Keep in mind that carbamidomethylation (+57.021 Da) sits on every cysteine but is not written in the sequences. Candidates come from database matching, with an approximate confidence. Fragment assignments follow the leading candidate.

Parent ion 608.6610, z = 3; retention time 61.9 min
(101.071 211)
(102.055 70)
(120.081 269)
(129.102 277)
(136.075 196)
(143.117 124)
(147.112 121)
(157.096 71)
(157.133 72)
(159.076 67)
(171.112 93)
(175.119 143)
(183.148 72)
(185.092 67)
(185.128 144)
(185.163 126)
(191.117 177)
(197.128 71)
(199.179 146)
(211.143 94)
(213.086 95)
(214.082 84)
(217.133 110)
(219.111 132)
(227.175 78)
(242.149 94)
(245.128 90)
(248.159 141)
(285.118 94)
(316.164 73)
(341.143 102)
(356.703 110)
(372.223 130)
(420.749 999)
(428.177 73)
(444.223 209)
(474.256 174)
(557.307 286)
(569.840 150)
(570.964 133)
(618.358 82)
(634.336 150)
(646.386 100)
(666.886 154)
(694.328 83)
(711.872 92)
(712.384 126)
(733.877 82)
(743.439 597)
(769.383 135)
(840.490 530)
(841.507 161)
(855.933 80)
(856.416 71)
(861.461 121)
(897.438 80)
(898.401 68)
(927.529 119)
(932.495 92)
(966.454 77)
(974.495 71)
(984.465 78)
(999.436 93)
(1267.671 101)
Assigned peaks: 147.112 y1 +K, 646.386 y5, 743.439 y6 +P, 372.223 y6^2, 840.490 y7 +P, 420.749 y7^2, 927.529 y8 +S, 1267.671 y11 +PDQ, 634.336 y11^2, 733.877 y13^2 +AQ, 855.933 y15^2 +PF, 570.964 y15^3, 211.143 b2 +IP, 557.307 b5 +FAQ, 769.383 b7 +PD, 897.438 b8 +Q, 984.465 b9 +S, 129.102 y1-H2O, 966.454 b9-H2O, 183.148 a2, 157.096 int. SP-CO, 185.092 int. SP, 191.117 int. FA-CO, 213.086 int. PD, 217.133 int. PF-CO, 219.111 int. FA, 245.128 int. PF, 316.164 int. PFA, 341.143 int. QPD, 428.177 int. PDQS, 444.223 int. PFAQ, 101.071 imm Q, 102.055 imm E, 120.081 imm F
Peptide candidates: {"IPFAQPDQSPPTELRK": "confident"}
Mods: none
Chemical formula: C82H130N22O25
Precursor error: +1.9 ppm
Explained intensity: 64%
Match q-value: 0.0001
Order not shown by the fragments: A4-Q5, P6-D7, T12-R15

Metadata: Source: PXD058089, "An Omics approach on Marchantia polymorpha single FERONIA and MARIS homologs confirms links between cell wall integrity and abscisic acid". Sample: Marchantia polymorpha. Recorded for this sample: run type: fraction series; material: thallus with rhizoids; pooled conditions: Tak-1, Tak-2, Mpfer-1, Mpmri-1; extract: strong cation exchange fractionation; fraction: SCX fraction 7. The proteins had been digested by trypsin. Spectra from Q Exactive Plus, fragmentation method HCD.